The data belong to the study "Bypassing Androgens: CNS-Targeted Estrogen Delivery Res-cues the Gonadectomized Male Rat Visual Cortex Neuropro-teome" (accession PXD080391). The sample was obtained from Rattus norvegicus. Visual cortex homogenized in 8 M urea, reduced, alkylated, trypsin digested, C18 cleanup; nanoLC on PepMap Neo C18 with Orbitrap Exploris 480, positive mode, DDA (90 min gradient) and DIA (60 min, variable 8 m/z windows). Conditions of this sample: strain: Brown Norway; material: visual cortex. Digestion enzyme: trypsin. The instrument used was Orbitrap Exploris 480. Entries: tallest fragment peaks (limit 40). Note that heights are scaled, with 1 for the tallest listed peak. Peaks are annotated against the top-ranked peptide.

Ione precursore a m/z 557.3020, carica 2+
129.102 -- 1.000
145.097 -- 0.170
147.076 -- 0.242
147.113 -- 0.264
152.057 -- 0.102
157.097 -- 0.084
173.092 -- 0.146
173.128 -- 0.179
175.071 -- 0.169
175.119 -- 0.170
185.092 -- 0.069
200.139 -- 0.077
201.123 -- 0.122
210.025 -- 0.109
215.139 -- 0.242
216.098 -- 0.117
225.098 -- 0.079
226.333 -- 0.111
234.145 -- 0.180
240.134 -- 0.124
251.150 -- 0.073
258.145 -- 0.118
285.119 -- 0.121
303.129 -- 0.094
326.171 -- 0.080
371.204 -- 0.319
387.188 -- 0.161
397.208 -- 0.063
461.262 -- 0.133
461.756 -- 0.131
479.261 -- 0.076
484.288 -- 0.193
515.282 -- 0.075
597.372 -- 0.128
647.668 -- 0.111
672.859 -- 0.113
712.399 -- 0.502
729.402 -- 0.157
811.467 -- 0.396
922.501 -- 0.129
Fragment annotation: 129.102 is y1-H2O, 147.076 is a2, 147.113 is y1, 175.071 is b2, 216.098 is SQ internal, 225.098 is HS internal, 234.145 is y2, 251.150 is LH internal, 285.119 is b3-H2O, 303.129 is b3, 371.204 is y3, 461.262 is y8-H2O++, 461.756 is y8-NH3++, 479.261 is DILH internal, 484.288 is y4, 597.372 is y5, 712.399 is y6, 811.467 is y7, 922.501 is y8-NH3
Suggested sequence: SSQVDILHSK (fairly high, 90%)
Modified residues: none | Monoisotopic mass: 1112.5826 Da | Backbone bonds with an ion: 8 of 9 | Protein: Ermin (Ermn, Q5RJL0) | Position in protein: 161-170 | Neutral mass: 1112.589 Da | Residues the ladder does not order: none